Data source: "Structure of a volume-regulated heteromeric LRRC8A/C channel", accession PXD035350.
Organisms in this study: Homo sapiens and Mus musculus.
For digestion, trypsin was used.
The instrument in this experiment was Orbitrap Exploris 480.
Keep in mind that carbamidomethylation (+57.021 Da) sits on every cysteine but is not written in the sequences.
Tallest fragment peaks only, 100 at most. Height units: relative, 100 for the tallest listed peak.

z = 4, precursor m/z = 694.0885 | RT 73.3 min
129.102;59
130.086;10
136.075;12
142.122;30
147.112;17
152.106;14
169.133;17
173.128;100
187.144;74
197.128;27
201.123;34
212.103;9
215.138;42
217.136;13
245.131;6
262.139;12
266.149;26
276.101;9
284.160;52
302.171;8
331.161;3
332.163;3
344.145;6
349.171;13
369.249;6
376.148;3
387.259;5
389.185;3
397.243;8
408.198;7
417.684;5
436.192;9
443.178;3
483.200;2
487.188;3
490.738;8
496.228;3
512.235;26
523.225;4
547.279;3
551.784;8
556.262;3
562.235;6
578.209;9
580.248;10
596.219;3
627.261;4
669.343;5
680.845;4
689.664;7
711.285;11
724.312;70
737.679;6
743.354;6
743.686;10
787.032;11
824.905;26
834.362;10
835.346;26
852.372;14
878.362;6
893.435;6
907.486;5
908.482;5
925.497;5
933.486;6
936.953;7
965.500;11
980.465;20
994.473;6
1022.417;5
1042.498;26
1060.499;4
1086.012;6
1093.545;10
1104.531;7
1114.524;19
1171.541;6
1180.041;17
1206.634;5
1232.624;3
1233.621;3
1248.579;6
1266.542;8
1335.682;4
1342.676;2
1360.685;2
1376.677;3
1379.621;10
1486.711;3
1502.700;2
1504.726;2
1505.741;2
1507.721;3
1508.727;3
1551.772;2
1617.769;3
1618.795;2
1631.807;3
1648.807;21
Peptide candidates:
1. LTSIMGSPNSHPSEELLKQPDYSDK: 99%
Mods: none
Calculated mass: 2772.3276 Da
Mass error: -1.0 ppm
Explained intensity: 75%
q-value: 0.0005
Precursor neutral mass: 2772.325 Da
Cleavage: one end was not made by the enzyme
Identified fragments:
129.102 y1-18
130.086 y1-17
136.075 Imm-Y
147.112 y1
173.128 SI-28 internal
187.144 a2
197.128 b2-18
201.123 SI internal
212.103 PN internal
215.138 b2
217.136 IM-28 internal
245.131 IM internal
262.139 y2
276.101 MGS internal
284.160 b3-18
302.171 b3
331.161 y3-18
332.163 SIM internal
349.171 y3
376.148 PDY internal
389.185 SIMG internal
397.243 b4-18
417.684 y7-18(2+)
436.192 PNSH internal
443.178 PSEE internal
490.738 y8(2+)
512.235 y4
547.279 y9(2+)
556.262 PSEEL internal
578.209 PDYSD internal
627.261 y5
669.343 PSEELL internal
724.312 y6
743.354 y20(3+)
743.686 y20(3+) M+1
787.032 y21(3+)
824.905 y14(2+)
834.362 y7-18
835.346 y7-17
852.372 y7
893.435 y15(2+)
936.953 y16(2+)
980.465 y8
1042.498 y18(2+)
1086.012 y19(2+)
1093.545 y9
1114.524 y20(2+)
1171.541 y21-17(2+)
1180.041 y21(2+)
1206.634 y10
1335.682 y11
1648.807 y14